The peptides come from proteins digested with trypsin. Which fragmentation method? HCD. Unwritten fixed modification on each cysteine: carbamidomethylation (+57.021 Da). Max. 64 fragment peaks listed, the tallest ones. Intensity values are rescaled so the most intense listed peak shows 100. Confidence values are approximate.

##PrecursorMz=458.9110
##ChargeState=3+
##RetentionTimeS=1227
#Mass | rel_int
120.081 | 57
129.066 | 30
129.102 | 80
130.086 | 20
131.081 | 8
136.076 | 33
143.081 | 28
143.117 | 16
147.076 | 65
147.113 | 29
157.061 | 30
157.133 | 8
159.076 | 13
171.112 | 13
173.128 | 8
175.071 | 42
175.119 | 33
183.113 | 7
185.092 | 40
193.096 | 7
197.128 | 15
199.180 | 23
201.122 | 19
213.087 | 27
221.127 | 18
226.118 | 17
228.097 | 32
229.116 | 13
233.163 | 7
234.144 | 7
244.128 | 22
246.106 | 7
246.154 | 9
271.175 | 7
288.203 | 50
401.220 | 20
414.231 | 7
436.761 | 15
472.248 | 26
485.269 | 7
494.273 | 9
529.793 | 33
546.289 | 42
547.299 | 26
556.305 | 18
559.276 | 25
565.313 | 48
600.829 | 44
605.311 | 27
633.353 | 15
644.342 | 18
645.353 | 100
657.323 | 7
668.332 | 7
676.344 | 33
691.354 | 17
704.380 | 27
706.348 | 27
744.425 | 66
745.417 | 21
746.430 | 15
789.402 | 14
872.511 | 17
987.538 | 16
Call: SSAAADKVVEEIR
Estimated probability: 99%
Runners-up: none close
Modified residues: none
Precursor error: -2.8 ppm
Matched intensity: 51%
Cleavages seen: 11 of 12
Measured neutral mass: 1373.711 Da
Explained peaks:
- y5, 645.353
- y6, 744.425
- a2, 147.076
- y2, 288.203
- y10^2, 565.313
- y11^2, 600.829
- y4, 546.289
- b2, 175.071
- y1, 175.119
- y9^2, 529.793
- b3-H2O, 228.097
- b2-H2O, 157.061
- int. AA, 143.081
- int. DK, 244.128
- int. VE-CO, 201.122
- y10-H2O^2, 556.305
- y12^2, 644.342
- y7, 872.511
- y8, 987.538
- y7^2, 436.761
- int. SA, 159.076
- int. VE, 229.116
- y8^2, 494.273
- int. SA-CO, 131.081
- y8-H2O^2, 485.269
- int. ADKV, 414.231
- y2-NH3, 271.175
- b3, 246.106